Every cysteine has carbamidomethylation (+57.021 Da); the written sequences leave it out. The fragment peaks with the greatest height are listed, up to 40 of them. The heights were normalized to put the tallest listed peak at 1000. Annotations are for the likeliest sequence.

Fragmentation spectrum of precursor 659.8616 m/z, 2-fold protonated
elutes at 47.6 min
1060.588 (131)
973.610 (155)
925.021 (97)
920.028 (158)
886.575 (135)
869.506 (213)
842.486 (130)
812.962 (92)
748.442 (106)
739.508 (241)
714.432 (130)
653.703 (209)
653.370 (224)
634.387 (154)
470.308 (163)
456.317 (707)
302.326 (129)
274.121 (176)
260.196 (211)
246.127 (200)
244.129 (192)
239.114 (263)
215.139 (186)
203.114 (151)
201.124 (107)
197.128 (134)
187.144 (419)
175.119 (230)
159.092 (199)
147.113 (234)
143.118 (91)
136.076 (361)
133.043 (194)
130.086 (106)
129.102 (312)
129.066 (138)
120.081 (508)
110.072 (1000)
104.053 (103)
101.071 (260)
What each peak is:
- y1, 147.11
- y2, 260.20
- y4, 456.32
- y7, 739.51
- y8, 886.58
- y9, 973.61
- b2, 129.07
- y1-H2O, 129.10
- y1-NH3, 130.09
- a2, 101.07
- immonium F, 120.08
- immonium C(cam), 133.04
Top hit: GAGCSFGLIPVLK, secure
Calculated monoisotopic mass: 1317.7115 Da | Explained intensity: 36% | Backbone bonds with an ion: 7 of 12 | Protein match: Serine/threonine-protein phosphatase (QR46_2835, A0A132NSY8) | Organism: Giardia duodenalis | Residues whose order the peaks leave open: G1-A2, G3-C4, G7-I9, P10-V11

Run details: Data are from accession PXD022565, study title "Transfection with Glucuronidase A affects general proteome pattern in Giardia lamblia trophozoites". organism=Giardia duodenalis assemblage B. Protein cleavage by trypsin. Instrument: Q Exactive HF, HCD.